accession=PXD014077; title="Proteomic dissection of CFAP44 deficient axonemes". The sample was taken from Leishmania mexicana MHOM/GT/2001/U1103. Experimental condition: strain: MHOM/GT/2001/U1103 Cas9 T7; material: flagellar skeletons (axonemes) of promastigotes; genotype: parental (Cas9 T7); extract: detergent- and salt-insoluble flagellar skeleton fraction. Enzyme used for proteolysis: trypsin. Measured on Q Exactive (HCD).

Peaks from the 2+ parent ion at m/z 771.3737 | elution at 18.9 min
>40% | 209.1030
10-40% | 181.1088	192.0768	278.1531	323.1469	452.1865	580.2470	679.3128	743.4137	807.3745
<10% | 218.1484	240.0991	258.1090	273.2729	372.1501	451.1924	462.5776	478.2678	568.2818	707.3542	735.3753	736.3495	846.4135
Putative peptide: AHNEQVQEQTVMK
Reliability: almost certain
Formula: C63H104N20O23S
Calculated mass: 1540.7304 Da
Backbone bonds with an ion: 8 of 12
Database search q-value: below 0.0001
From protein: Uncharacterized protein (LMXM_27_0610, E9AYW2)
Position in protein: 150-162
Organism: Leishmania mexicana
Precursor neutral mass: 1540.733 Da
Peaks accounted for: 181.1088 a2 | 209.1030 b2 | 240.0991 int EQ-H2O | 258.1090 int EQ | 278.1531 y2 | 323.1469 b3 | 372.1501 int NEQ | 452.1865 b4 | 478.2678 y4 | 580.2470 b5 | 679.3128 b6 | 735.3753 y6 | 807.3745 b7 | 846.4135 y7-NH3